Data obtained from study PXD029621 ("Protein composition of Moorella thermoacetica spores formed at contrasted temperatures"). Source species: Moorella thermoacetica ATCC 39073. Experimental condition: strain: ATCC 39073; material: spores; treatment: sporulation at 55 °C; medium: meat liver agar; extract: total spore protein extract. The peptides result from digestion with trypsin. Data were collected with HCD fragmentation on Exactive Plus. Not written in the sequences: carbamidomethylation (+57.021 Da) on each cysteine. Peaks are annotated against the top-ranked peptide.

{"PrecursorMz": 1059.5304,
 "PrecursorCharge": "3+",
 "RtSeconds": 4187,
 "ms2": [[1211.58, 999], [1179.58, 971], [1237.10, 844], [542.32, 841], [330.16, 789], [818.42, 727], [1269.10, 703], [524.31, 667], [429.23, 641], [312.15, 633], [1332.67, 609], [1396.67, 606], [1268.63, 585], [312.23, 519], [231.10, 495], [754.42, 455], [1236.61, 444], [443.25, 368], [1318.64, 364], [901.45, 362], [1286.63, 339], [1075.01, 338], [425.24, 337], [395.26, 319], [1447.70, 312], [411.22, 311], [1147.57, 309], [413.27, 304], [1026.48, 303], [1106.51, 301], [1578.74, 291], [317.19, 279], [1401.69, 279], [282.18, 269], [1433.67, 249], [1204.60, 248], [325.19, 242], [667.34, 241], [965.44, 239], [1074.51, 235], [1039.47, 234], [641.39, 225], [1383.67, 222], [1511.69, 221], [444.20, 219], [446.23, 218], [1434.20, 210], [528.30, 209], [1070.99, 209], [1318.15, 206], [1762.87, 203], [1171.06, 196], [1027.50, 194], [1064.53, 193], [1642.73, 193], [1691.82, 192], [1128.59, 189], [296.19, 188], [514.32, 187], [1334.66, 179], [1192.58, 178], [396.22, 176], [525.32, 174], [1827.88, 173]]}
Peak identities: 317.19 y_3, 446.23 y_4, 818.42 y_7, 965.44 y_8, 1064.53 y_9, 1192.58 y_10, 1396.67 y_12, 1511.69 y_13, 1642.73 y_14, 1070.99 y_19++, 1106.51 y_20++, 1211.58 y_22++, 1318.15 y_24++, 312.23 b_3, 413.27 b_4, 542.32 b_5, 641.39 b_6, 754.42 y_7-CH4SO, 901.45 y_8-CH4SO, 1332.67 y_12-CH4SO, 1447.70 y_13-CH4SO, 1578.74 y_14-CH4SO, 1691.82 y_15-CH4SO, 1762.87 y_16-CH4SO, 1026.48 y_18-H2O++, 1074.51 y_20-CH4SO++, 1179.58 y_22-CH4SO++, 395.26 b_4-H2O, 524.31 b_5-H2O, 514.32 a_5, 282.18 int. PIA, 312.15 int. VTE-H2O, 325.19 int. NPI, 330.16 int. VTE, 429.23 int. VTEV, 443.25 int. IVTE, 1075.01 y_20-CH4SO++ M+1
Top hit: VIVTEVNPIAANEALMDGFQVM[Oxidation]PM[Oxidation]KEAAR, near certain, 99%
Intensity explained: 64%
Precursor neutral mass: 3175.569 Da